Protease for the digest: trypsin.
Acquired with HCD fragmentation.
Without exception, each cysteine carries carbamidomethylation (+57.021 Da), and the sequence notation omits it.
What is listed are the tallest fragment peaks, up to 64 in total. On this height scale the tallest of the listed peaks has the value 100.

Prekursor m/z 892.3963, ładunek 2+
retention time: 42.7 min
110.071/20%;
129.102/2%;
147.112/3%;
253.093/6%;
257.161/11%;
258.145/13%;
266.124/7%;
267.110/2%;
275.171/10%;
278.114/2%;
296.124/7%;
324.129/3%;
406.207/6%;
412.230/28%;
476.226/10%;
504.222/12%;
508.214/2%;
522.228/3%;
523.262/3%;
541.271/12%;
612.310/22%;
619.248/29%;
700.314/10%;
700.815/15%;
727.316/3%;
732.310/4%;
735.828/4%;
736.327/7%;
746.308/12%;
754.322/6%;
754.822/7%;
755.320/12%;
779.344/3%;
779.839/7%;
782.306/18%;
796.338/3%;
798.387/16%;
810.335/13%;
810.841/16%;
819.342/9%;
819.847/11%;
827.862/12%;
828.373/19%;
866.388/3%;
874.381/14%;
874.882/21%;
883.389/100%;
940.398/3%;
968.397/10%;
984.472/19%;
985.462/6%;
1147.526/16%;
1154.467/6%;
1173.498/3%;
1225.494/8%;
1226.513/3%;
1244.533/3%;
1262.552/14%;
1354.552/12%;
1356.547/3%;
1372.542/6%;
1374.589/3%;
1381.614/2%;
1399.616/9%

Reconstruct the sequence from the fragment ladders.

For precursor m/z 892.3963 and charge 2+: neutral mass 1782.778 Da.

Series: y; read from: C-terminus; start: water plus a proton (19.018):
y1 147.112: +128.094 = K
y2 275.171: +128.059 = Q
y3 412.230: +137.059 = H
y4 541.271: +129.041 = E
y5 612.310: +71.039 = A
y6 798.387: +186.077 = W
y7 984.472: +186.085 = W
y8 1147.526: +163.054 = Y
y9 1262.552: +115.026 = D
y10 1399.616: +137.064 = H
The whole peptide (MH+) lies 384.17 above the last y ion, matching a gap, left open

b series | from N-terminus | start H+ (1.007):
b? 522.228: +521.221 = a gap, left open
b? 1372.542: +850.314 = a gap, left open
From the end of the b ladder to the whole peptide (MH+, less water): 393.23 = a gap, left open

Putting the steps together: [384.17]HDYWWAEHQK. This is not a full sequence.

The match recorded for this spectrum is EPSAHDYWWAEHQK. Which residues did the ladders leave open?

EPSA accounts for the 384.17 gap (calc. 384.164).
Its calculated mass is 1782.775 Da, and the precursor gives 1782.778.

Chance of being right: 0.99
Peak annotations:
mz,ion
110.07,H immonium
129.10,y1-H2O
147.11,y1
253.09,int(HD)
257.16,y2-H2O
258.15,y2-NH3
266.12,int(HQ)
267.11,int(EH)
275.17,y2
296.12,b3-H2O
324.13,int(AHD)
412.23,y3
504.22,b5-H2O
508.21,int(PSAHD)
522.23,b5
523.26,y4-H2O
541.27,y4
612.31,y5
619.25,b6-H2O
700.31,y10^2
700.82,y10^2+i
727.32,y11-NH3^2
735.83,y11^2
746.31,b12-H2O^2
755.32,b12^2
779.34,y12^2
782.31,b7-H2O
798.39,y6
810.34,b13-H2O^2
810.84,b13-H2O^2+i
819.34,b13^2
819.85,b13^2+i
827.86,y13^2
883.39,parent-H2O^2
968.40,b8-H2O
984.47,y7
1147.53,y8
1154.47,b9-H2O
1225.49,b10-H2O
1244.53,y9-H2O
1262.55,y9
1354.55,b11-H2O
1372.54,b11
1381.61,y10-H2O
1399.62,y10